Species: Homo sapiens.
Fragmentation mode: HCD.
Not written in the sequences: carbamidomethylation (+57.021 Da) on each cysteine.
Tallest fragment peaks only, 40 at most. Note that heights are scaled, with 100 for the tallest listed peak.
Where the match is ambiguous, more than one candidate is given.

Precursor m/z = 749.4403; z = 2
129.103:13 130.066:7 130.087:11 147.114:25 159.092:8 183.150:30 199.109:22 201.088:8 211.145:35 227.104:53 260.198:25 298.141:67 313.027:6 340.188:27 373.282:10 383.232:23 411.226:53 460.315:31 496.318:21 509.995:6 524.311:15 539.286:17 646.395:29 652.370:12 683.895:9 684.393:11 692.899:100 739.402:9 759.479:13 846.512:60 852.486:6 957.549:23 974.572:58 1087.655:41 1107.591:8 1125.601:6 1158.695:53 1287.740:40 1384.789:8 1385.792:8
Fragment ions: y1-H2O (129.10), y1-NH3 (130.09), y1 (147.11), immonium W (159.09), a2 (183.15), internal PE-CO (199.11), internal EA (201.09), b2 (211.15), internal PE (227.10), y2 (260.20), internal PEA (298.14), b3 (340.19), y3 (373.28), a4 (383.23), b4 (411.23), y4 (460.32), a5 (496.32), b5 (524.31), internal PEALQ (539.29), y5 (646.40), b6 (652.37), y12-H2O++ (683.90), y12-H2O++ M+1 (684.39), y12++ (692.90), b7 (739.40), y6 (759.48), y7 (846.51), b8 (852.49), y8-NH3 (957.55), y8 (974.57), y9 (1087.66), b10-H2O (1107.59), b10 (1125.60), y10 (1158.70), y11 (1287.74), y12 (1384.79), y12 M+1 (1385.79)
Assignment: LPEALQSLWSLLK
Confidence: 99%
Modified residues: none
Theoretical neutral mass: 1496.8603 Da
Backbone bonds with an ion: 12 of 12
Stretches of unproven order: none